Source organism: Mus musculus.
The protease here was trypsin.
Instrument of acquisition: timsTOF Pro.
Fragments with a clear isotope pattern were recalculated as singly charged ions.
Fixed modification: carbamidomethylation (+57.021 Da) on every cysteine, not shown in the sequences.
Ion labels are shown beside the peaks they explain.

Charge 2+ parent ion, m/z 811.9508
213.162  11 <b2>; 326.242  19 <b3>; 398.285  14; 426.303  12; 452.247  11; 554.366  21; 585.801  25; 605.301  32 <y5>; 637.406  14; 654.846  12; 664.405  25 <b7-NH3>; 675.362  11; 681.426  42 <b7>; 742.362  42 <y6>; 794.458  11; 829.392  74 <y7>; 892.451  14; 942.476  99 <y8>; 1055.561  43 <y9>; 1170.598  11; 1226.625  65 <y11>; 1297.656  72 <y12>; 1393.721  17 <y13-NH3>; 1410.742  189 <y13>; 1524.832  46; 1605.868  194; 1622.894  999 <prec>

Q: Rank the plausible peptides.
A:
1) VILAGNLLSHNTQSR (99%)